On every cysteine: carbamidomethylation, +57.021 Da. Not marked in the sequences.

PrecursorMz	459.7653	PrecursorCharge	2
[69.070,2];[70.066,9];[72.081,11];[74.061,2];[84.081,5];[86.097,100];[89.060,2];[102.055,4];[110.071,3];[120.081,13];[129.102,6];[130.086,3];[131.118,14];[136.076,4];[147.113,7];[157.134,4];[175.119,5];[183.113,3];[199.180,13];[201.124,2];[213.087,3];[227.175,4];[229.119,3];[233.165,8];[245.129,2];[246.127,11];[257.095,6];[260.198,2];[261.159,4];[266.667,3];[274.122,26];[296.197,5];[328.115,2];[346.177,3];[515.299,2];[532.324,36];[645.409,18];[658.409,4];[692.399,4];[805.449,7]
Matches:
1. LCLPFLR (high, 95%)
Elemental formula: C43H71N11O9S
Monoisotopic mass: 917.5157 Da
Mass error: +0.4 ppm
Cleavages seen: 3 of 6
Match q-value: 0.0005
Taxon: Psylliodes chrysocephalus
Neutral mass: 917.516 Da
Residues the ladder does not order: L1-C2, P4-L6
Peak identities:
[69.070,2] ?;[70.066,9] imm P;[72.081,11] ?;[74.061,2] ?;[84.081,5] ?;[86.097,100] imm L/I;[89.060,2] ?;[102.055,4] ?;[110.071,3] ?;[120.081,13] imm F;[129.102,6] ?;[130.086,3] ?;[131.118,14] ?;[136.076,4] ?;[147.113,7] ?;[157.134,4] ?;[175.119,5] y1;[183.113,3] ?;[199.180,13] ?;[201.124,2] ?;[213.087,3] ?;[227.175,4] ?;[229.119,3] ?;[233.165,8] internal-FL-CO;[245.129,2] internal-PF;[246.127,11] a2;[257.095,6] ?;[260.198,2] ?;[261.159,4] internal-FL;[266.667,3] y4^2;[274.122,26] b2;[296.197,5] ?;[328.115,2] ?;[346.177,3] ?;[515.299,2] y4-NH3;[532.324,36] y4;[645.409,18] y5;[658.409,4] ?;[692.399,4] ?;[805.449,7] ?

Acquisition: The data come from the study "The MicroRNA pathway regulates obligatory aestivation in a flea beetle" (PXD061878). The sample derives from Psylliodes chrysocephalus. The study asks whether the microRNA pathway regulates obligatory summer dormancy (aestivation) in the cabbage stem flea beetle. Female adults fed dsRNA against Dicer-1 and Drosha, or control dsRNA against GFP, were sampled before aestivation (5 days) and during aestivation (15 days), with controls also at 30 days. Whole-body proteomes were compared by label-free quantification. Sample conditions: material: whole body, adult females (pool of 4). Proteolysis: trypsin. MS2 spectra: HCD, acquired on Q Exactive.